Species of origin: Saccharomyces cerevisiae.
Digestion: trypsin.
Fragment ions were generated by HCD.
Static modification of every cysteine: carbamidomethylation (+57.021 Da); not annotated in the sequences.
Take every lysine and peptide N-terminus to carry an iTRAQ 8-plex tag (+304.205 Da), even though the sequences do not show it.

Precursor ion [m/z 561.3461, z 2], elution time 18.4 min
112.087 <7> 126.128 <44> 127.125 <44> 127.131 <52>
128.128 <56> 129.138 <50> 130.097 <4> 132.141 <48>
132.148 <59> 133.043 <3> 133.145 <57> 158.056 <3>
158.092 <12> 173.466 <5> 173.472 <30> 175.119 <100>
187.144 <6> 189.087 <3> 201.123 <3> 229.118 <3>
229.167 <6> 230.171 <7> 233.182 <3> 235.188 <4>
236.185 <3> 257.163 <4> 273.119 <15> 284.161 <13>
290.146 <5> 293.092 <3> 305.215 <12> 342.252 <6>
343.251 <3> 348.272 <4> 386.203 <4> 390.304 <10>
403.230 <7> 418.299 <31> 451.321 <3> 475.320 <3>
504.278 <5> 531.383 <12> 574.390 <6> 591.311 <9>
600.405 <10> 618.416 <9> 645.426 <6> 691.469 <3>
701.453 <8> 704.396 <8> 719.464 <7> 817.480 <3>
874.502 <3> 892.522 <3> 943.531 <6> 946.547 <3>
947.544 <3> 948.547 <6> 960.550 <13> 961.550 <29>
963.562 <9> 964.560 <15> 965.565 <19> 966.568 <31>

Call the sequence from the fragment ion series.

From precursor m/z 561.3461 and charge 2+, the neutral mass comes to 1120.678 Da.

y-ion ladder, read starting at the C-terminus, from H2O plus a proton (19.018):
y1 175.119: +156.101 = R
y2 290.146: +115.027 = D
y3 403.230: +113.084 = L/I
y4 504.278: +101.048 = T
y5 591.311: +87.033 = S
y6 704.396: +113.085 = L/I
Between the last y ion and the whole peptide (MH+): 417.29 = L/I with the terminal +304.21

Starting from a proton (1.007), the b series reads from the N-terminus:
b1 418.299: +417.292 = L/I with the terminal +304.21
b2 531.383: +113.084 = L/I
b3 618.416: +87.033 = S
b4 719.464: +101.048 = T
From the end of the b ladder to the whole peptide (MH+, less water): 384.21 = an unassigned stretch

The assignment is ILSTLDR, and calculation gives its mass as 1120.676 Da. These steps cannot tell L from I.

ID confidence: 0.99
Matched peaks:
175.119,y_1
290.146,y_2
403.230,y_3
504.278,y_4
591.311,y_5
704.396,y_6
418.299,b_1
531.383,b_2
618.416,b_3
719.464,b_4
158.092,y_1-NH3
273.119,y_2-NH3
386.203,y_3-NH3
600.405,b_3-H2O
701.453,b_4-H2O
390.304,a_1
691.469,a_4
112.087,immonium R-NH3
305.215,intact tag